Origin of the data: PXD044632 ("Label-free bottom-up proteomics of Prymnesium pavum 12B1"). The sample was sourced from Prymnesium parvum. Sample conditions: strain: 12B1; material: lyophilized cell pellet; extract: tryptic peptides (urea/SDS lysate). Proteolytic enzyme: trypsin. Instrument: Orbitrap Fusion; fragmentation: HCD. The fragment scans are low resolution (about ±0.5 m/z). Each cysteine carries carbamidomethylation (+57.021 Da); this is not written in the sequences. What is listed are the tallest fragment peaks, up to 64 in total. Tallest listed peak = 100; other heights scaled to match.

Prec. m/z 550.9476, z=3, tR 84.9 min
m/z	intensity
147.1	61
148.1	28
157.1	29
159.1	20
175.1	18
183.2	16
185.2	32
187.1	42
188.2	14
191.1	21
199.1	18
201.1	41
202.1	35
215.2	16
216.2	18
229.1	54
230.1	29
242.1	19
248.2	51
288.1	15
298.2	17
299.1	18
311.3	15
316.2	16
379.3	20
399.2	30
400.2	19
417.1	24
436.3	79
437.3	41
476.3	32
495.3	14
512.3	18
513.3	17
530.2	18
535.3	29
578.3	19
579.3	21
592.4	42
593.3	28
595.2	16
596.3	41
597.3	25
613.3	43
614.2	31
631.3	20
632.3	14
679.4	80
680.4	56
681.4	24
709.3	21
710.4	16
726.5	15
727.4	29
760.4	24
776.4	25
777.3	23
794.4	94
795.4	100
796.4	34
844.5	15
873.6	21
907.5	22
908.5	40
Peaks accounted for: 794.4 y8; 679.4 y7; 436.3 y4; 147.1 y1; 248.2 y2; 613.3 b6-H2O; 592.4 y6; 399.2 b4-H2O; 535.3 y5; 727.4 b7-NH3; 776.4 y8-H2O; 417.1 b4; 907.5 y9; 379.3 y3; 631.3 b6; 530.2 b5; 299.1 b3-NH3; 316.2 b3; 288.1 a3
Rank 1: SNNTLTIIDSGVGMTK, firm, 99%
PTMs: none
Theoretical neutral mass: 1649.8294 Da
Share of listed intensity explained: 37%
Order not shown by the fragments: S1-N3